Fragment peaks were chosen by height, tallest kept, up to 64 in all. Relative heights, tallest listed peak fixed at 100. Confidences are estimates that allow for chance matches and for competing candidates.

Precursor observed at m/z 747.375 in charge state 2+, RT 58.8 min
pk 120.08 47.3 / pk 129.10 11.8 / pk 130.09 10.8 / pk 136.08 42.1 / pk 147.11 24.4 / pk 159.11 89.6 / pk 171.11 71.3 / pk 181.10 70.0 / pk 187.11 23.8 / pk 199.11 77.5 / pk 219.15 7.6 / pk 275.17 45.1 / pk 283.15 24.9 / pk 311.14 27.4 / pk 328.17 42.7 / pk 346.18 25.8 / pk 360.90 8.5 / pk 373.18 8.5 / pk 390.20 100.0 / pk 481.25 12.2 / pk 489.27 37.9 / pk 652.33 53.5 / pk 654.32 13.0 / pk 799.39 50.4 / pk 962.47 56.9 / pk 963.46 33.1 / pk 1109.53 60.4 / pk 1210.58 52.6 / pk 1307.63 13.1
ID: SVPTFYFYVN[+0.9840]GAK - 99%
Molecular formula: C73H100N14O20
Theoretical neutral mass: 1492.7238 Da
Cleavages seen: 10 of 12
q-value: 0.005
Organism: Dictyostelium discoideum
Residues the ladder does not order: S1-V2, G11-A12
Ion assignments: 120.08 (immonium F) | 129.10 (y1-H2O) | 130.09 (y1-NH3) | 136.08 (immonium Y) | 147.11 (y1) | 159.11 (a2) | 171.11 (internal-PT-CO) | 181.10 (internal-PT-H2O) | 187.11 (b2) | 199.11 (internal-PT) | 275.17 (y3) | 283.15 (internal-FY-CO) | 311.14 (internal-FY) | 328.17 (internal-PTF-H2O) | 346.18 (internal-PTF) | 373.18 (y4-NH3) | 390.20 (y4) | 489.27 (y5) | 652.33 (y6) | 654.32 (y11^2) | 799.39 (y7) | 962.47 (y8) | 1109.53 (y9) | 1210.58 (y10) | 1307.63 (y11)

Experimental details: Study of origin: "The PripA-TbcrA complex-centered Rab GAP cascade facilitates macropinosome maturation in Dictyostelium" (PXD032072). The sample is from Dictyostelium discoideum. Enzyme used for proteolysis: trypsin. For these measurements the instrument was Q Exactive and fragmentation was done by HCD.